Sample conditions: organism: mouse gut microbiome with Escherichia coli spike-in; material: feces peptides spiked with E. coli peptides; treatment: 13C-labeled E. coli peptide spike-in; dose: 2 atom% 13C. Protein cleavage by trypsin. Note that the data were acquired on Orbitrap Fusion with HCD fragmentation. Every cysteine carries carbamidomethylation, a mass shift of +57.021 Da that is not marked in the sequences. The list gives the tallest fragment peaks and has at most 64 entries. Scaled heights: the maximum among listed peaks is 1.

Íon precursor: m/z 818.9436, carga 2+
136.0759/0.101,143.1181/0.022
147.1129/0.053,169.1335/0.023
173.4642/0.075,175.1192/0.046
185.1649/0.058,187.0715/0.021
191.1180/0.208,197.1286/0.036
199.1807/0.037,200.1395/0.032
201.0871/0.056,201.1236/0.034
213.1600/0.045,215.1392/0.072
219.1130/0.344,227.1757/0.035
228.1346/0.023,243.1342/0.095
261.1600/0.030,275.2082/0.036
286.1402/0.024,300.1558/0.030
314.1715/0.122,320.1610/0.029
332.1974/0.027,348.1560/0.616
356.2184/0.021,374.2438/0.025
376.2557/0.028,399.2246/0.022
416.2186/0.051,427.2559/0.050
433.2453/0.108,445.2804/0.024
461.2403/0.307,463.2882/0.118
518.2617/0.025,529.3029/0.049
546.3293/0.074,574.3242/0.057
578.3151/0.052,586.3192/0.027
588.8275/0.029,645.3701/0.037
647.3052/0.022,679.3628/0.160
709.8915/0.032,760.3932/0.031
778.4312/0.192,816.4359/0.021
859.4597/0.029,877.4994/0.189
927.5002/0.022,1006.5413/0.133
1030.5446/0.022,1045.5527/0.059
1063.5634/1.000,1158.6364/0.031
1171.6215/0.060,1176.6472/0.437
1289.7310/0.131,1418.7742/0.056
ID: FAELLGEVVTN(deam)STKK - secure
Mods: deamidation on N11 | Formula: C73H121N17O25 | Calculated monoisotopic mass: 1635.8720 Da | Mass error: +0.4 ppm | Intensity explained: 86% | Cleavages seen: 13 of 14 | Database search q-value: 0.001
Assigned peaks: 147.1129 = y1 +K; 275.2082 = y2 +K; 376.2557 = y3 +T; 463.2882 = y4 +S; 578.3151 = y5 +N(deam); 679.3628 = y6 +T; 778.4312 = y7 +V; 877.4994 = y8 +V; 1006.5413 = y9 +E; 1063.5634 = y10 +G; 1176.6472 = y11 +L; 588.8275 = y11^2; 1289.7310 = y12 +L; 645.3701 = y12^2; 1418.7742 = y13 +E; 709.8915 = y13^2; 219.1130 = b2 +FA; 348.1560 = b3 +E; 461.2403 = b4 +L; 574.3242 = b5 +L; 760.3932 = b7 +GE; 859.4597 = b8 +V; 445.2804 = y4-H2O; 1045.5527 = y10-H2O; 1158.6364 = y11-H2O; 191.1180 = a2; 320.1610 = a3; 433.2453 = a4; 546.3293 = a5; 187.0715 = internal GE; 199.1807 = internal LL-CO; 201.0871 = internal AE; 201.1236 = internal VT; 215.1392 = internal EL-CO; 227.1757 = internal LL; 243.1342 = internal EL; 286.1402 = internal GEV; 300.1558 = internal LGE; 314.1715 = internal AEL; 356.2184 = internal ELL; 399.2246 = internal LGEV; 427.2559 = internal AELL